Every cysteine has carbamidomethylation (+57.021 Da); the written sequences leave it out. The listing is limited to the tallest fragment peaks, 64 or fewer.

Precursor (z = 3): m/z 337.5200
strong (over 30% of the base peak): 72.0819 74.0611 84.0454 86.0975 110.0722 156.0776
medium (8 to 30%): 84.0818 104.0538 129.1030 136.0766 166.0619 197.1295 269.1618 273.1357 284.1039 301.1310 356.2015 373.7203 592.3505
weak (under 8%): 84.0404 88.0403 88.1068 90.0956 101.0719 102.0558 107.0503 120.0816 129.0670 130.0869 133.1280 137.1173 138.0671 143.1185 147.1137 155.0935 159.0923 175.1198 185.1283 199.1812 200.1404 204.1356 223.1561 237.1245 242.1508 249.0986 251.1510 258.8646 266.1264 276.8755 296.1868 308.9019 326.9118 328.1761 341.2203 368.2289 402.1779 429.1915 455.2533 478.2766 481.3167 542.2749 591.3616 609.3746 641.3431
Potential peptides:
#1 TYHQLVLH | 0.99
Mods: none | Elemental formula: C47H71N13O12 | Calculated monoisotopic mass: 1009.5345 Da | Share of listed intensity explained: 75% | Backbone bonds with an ion: 7 of 7 | Protein's organism: Homo sapiens
Matched peaks: {"72.0819": "immonium V", "74.0611": "a1", "84.0454": "immonium Q-NH3", "86.0975": "immonium L/I", "101.0719": "immonium Q", "110.0722": "immonium H", "136.0766": "immonium Y", "138.0671": "y1-H2O", "156.0776": "y1", "237.1245": "a2", "242.1508": "int. QL", "251.1510": "y2-H2O", "266.1264": "int. HQ", "269.1618": "y2", "273.1357": "int. YH-CO", "301.1310": "int. YH", "341.2203": "int. QLV", "368.2289": "y3", "373.7203": "y6^2", "402.1779": "b3", "429.1915": "int. YHQ", "455.2533": "y7^2", "478.2766": "int. HQLV", "481.3167": "y4", "542.2749": "int. YHQL", "592.3505": "y5-NH3", "609.3746": "y5"}

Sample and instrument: Species sampled: Homo sapiens. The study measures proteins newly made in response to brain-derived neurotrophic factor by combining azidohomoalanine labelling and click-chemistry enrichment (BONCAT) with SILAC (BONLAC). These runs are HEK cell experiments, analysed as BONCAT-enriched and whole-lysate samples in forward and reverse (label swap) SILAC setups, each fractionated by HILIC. Recorded for this sample: material: cultured cells; fraction: HILIC fraction 08. Fragmentation technique: HCD.